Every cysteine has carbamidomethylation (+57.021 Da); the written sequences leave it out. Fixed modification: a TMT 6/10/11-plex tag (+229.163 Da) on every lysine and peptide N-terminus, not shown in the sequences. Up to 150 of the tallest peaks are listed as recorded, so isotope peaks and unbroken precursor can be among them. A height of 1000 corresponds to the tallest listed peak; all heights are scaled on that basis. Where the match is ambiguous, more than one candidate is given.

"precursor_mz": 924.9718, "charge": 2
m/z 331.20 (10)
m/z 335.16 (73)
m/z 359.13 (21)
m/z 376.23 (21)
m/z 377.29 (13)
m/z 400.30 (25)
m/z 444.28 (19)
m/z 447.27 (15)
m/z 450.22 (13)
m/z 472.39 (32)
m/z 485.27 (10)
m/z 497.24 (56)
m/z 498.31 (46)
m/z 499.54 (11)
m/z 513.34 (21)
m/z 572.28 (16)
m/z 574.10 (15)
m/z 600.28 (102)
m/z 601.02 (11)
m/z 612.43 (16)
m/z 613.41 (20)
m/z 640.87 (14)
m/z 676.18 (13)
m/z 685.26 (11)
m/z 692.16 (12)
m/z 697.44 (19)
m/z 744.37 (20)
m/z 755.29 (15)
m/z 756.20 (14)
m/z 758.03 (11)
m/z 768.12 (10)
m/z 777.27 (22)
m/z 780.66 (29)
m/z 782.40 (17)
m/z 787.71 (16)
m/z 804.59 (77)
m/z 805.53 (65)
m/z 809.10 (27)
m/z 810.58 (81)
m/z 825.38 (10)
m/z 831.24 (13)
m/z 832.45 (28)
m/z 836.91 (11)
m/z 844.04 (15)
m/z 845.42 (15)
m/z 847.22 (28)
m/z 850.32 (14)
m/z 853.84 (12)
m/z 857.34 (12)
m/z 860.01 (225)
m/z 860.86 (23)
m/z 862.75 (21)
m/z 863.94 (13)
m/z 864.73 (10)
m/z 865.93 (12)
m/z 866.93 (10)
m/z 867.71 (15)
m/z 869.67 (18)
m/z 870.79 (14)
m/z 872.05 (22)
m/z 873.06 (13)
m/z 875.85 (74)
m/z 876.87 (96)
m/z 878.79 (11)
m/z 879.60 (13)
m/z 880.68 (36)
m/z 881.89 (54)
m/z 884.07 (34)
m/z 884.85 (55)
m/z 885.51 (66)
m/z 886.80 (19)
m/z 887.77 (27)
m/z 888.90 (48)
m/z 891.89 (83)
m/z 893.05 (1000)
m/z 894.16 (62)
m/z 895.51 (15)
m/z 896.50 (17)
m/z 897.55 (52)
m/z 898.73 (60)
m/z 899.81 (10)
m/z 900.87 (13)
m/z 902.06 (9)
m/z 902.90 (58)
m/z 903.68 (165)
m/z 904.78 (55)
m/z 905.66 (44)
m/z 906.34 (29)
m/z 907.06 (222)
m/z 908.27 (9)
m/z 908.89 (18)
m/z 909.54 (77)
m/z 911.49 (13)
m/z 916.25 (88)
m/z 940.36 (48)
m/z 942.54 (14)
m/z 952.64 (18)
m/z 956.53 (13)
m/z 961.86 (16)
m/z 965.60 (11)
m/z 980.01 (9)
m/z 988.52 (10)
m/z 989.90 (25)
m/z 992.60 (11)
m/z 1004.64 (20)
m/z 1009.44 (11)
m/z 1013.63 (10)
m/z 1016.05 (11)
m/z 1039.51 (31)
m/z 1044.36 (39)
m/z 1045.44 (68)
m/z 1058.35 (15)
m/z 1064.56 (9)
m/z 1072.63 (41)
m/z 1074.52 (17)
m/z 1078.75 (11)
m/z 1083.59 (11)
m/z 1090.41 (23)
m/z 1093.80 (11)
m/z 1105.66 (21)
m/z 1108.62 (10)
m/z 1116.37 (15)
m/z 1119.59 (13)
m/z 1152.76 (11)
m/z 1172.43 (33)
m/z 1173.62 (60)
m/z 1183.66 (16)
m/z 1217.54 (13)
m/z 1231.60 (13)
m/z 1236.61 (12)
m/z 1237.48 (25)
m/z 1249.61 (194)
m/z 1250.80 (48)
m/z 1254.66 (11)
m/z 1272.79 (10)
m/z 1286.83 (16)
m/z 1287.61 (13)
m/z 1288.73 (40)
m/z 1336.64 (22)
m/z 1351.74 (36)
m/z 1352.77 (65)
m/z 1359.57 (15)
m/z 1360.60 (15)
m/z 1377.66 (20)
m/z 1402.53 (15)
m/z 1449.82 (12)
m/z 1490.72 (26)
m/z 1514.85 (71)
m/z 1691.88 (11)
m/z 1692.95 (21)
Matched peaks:
m/z 335.16: y2
m/z 777.27: y6
m/z 940.36: y7
m/z 1039.51: y8
m/z 1249.61: y10
m/z 1377.66: y11
m/z 1490.72: y12
m/z 359.13: b1
m/z 472.39: b2
m/z 600.28: b3
m/z 810.58: b5
m/z 909.54: b6
m/z 1072.63: b7
m/z 1173.62: b8
m/z 1514.85: b11
m/z 916.25: precursor-H2O(2+)
m/z 1250.80: y10 isotope
Leading candidate: ELQPIVYTPEDCR
Probability: 0.99
Modifications: only the fixed ones | Elemental formula: C78[13C]4H130N19[15N]O26S | Theoretical neutral mass: 1847.9290 Da | Precursor error: +0.0 ppm | Intensity explained: 18% | Bond coverage: 8 of 12 | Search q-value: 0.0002 | Protein: Kinesin-like protein KIF18A (KIF18A, Q8NI77) | Protein positions: 699-711 | Species: Homo sapiens | Measured neutral mass: 1847.929 Da | Order not shown by the fragments: P4-I5, P9-D11, C12-R13

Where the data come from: The analysed material came from Homo sapiens. Sample details: fraction: 17. The enzyme used for digestion was trypsin. The measurements used Orbitrap Fusion Lumos as the mass spectrometer and CID for fragmentation. Low-resolution MS/MS; allow 0.5 m/z on fragment masses.